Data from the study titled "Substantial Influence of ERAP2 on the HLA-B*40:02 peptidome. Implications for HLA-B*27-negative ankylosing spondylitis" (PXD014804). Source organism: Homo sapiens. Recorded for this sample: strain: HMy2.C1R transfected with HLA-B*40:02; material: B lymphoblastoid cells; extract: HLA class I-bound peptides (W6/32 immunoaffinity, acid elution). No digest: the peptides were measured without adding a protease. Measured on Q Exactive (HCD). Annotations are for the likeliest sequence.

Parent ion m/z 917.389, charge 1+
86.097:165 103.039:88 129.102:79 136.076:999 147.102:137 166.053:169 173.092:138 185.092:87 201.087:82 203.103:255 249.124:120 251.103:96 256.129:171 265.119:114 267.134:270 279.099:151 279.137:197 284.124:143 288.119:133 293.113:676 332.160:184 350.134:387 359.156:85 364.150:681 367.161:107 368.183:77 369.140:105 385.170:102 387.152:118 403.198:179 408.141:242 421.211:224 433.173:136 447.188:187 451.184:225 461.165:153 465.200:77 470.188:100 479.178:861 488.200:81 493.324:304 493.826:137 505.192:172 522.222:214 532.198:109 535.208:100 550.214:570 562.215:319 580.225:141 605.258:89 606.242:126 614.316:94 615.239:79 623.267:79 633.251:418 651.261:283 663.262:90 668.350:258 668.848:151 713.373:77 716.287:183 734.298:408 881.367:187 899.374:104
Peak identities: 267.134 (y2), 368.183 (y3), 350.134 (b3), 479.178 (b4), 550.214 (b5), 651.261 (b6), 249.124 (y2-H2O), 421.211 (y4-H2O), 461.165 (b4-H2O), 633.251 (b6-H2O), 734.298 (b7-H2O), 451.184 (a4), 522.222 (a5), 623.267 (a6), 899.374 (precursor-H2O), 364.150 (internal YEA), 408.141 (internal DYE), 465.200 (internal YEAT), 136.076 (Y immonium)
Candidate sequences:
1) ADYEATTF, 99%
PTMs: none | Intensity explained: 48% | Backbone bonds with an ion: 4 of 7 | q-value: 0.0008 | From protein: Translocon-associated protein subunit gamma (SSR3, Q9UNL2) | Residues the ladder does not order: A1-Y3, T7-F8